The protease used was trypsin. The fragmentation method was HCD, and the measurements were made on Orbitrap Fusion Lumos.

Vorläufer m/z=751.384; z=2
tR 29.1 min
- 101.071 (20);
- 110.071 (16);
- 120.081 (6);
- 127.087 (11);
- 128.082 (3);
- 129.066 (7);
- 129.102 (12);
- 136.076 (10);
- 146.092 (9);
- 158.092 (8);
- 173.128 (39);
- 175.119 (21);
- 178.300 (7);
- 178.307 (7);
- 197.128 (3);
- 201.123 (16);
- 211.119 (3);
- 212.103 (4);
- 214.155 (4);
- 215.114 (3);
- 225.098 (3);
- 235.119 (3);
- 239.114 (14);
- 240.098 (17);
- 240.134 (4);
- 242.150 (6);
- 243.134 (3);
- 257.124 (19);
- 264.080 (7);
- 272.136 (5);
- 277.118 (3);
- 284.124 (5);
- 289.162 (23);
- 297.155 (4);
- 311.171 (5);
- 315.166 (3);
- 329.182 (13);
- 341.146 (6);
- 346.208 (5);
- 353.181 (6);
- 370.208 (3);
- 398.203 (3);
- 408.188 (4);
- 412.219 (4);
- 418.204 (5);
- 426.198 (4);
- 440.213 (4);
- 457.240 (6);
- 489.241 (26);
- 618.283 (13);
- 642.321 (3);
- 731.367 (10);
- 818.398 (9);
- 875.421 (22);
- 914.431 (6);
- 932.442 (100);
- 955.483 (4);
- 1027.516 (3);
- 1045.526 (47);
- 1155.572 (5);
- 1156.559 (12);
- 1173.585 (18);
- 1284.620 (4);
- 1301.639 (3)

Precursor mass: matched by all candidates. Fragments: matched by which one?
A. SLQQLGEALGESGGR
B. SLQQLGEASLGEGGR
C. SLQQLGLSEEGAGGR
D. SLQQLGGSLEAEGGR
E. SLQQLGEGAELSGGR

Option D. Matching b and y ions: 10 for A, 11 for B, 10 for C, 15 for D and 10 for E.

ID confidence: very strong
Fragment assignments:
ion	m/z
imm(Q)	101.071
y1-NH3	158.092
a2	173.128
y1	175.119
b2	201.123
LQ-CO internal	214.155
y2-NH3	215.114
LQ internal	242.150
LE internal	243.134
QQ internal	257.124
y3-NH3	272.136
y3	289.162
b3-H2O	311.171
LGGS internal	315.166
b3	329.182
LQQ internal	370.208
y4	418.204
b4-NH3	440.213
b4	457.240
y5	489.241
y6	618.283
y13-H2O^2	642.321
y7	731.367
y8	818.398
y9	875.421
y10-H2O	914.431
y10	932.442
y11-H2O	1027.516
y11	1045.526
y12-H2O	1155.572
y12-NH3	1156.559
y12	1173.585
y13-NH3	1284.620
y13	1301.639